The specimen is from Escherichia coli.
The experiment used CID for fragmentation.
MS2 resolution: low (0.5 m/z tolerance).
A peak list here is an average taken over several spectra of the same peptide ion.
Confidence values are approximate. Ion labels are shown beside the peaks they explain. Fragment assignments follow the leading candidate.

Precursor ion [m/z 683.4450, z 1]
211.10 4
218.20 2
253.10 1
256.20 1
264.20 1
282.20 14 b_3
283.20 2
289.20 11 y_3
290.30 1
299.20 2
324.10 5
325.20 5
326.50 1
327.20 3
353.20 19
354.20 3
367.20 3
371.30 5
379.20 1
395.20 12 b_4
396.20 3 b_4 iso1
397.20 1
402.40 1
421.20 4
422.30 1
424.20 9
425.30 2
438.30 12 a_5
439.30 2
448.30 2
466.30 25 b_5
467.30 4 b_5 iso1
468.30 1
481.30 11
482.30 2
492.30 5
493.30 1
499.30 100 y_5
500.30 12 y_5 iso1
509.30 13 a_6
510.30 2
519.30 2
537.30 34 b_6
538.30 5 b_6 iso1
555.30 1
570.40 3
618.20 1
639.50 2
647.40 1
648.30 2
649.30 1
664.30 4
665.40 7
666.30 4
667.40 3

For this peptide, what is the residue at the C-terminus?
Lysine (K).

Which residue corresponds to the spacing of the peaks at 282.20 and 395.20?
Observed 113.00, residue mass 113.08, matched to leucine or isoleucine (L/I).

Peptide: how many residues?
Residue count: 7.

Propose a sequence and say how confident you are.
1. LAPIAAK - 0.85
2. IAPAIAK - 0.10
Another sequence also explains some of the peaks.

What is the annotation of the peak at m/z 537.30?
It is b_6 at m/z 537.30: the first 6 residues (LAPIAA), charge 1+.

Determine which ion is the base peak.
You are looking at y_5 at m/z 499.30, which corresponds to the last 5 residues (PIAAK), charge 1+.